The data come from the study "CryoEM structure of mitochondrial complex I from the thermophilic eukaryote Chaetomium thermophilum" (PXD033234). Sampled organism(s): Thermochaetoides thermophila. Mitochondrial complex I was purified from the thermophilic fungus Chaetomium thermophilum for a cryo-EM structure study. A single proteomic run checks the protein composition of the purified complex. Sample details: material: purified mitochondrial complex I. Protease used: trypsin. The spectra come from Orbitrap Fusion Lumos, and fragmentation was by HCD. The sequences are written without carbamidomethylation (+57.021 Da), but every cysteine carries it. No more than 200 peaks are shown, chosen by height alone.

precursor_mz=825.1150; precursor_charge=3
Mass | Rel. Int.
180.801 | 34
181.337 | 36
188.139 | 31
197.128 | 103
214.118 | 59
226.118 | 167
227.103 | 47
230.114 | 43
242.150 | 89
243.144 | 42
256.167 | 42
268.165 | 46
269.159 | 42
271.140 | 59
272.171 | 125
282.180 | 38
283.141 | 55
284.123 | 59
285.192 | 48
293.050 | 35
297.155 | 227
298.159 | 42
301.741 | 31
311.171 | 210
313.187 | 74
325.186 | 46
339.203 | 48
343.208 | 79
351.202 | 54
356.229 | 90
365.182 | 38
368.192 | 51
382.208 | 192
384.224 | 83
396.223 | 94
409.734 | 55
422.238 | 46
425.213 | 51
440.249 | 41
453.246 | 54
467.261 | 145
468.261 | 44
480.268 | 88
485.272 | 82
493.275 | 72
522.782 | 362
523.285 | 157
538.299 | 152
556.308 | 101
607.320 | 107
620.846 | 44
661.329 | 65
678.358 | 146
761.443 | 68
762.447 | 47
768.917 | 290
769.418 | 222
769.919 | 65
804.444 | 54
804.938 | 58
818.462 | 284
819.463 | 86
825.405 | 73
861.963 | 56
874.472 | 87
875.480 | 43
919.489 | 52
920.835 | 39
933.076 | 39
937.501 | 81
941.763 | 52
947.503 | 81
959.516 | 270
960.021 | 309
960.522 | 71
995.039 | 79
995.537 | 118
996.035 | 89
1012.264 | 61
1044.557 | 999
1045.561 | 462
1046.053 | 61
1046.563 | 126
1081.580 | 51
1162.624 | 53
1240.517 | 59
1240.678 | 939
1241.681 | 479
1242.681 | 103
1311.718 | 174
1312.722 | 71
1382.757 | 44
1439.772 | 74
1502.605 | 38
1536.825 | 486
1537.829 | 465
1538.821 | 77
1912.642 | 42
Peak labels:
  272.17 y2 +PR
  343.21 y3 +A
  480.27 y4 +H
  761.44 y7 +PLA
  818.46 y8 +G
  409.73 y8(2+)
  947.50 y9 +E
  1044.56 y10 +P
  522.78 y10(2+)
  1240.68 y12 +PV
  620.85 y12(2+)
  1311.72 y13 +A
  1382.76 y14 +A
  1439.77 y15 +G
  1536.83 y16 +P
  768.92 y16(2+)
  959.52 y20(2+)
  995.04 y21(2+) +A
  256.17 b3 +AAL
  313.19 b4 +G
  384.22 b5 +A
  485.27 b6 +T
  556.31 b7 +A
  937.50 b11
  1162.62 b14 +PGA
  467.26 b6-18
  538.30 b7-18
  285.19 a4
  356.23 a5
  197.13 int. PV
  214.12 int. VN
  226.12 int. APG
  227.10 int. PE
  230.11 int. GAT
  242.15 int. ALG
  268.17 int. APV
  282.18 int. PLA
  283.14 int. NAP
  284.12 int. PEG
  297.16 int. APGA
  311.17 int. PVN
  339.20 int. AAPV
  382.21 int. APVN
  493.28 int. PGAAPV
  298.16 int. APGA iso1
  468.26 b6-18 iso1
  523.29 y10(2+) iso1
  762.45 y7 iso1
  769.42 y16(2+) iso1
  769.92 y16(2+) iso2
  819.46 y8 iso1
  960.02 y20(2+) iso1
  960.52 y20(2+) iso2
  995.54 y21(2+) iso1
  996.04 y21(2+) iso2
  1045.56 y10 iso1
  1046.56 y10 iso2
  1241.68 y12 iso1
  1242.68 y12 iso2
  1312.72 y13 iso1
  1537.83 y16 iso1
  1538.82 y16 iso2
Match: AALGATAPVNAPGAAPVPEGPLAHAPR
Estimated confidence: 99%
Monoisotopic mass: 2472.3237 Da | Error: -0.2 ppm | Intensity explained: 84% | Bond coverage: 17 of 26 | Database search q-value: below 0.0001 | Protein: Mitochondrial ATPase complex subunit ATP10 (CTHT_0009620, G0S0D4) | Position in protein: 60-86 | Taxon: Chaetomium thermophilum | Precursor neutral mass: 2472.323 Da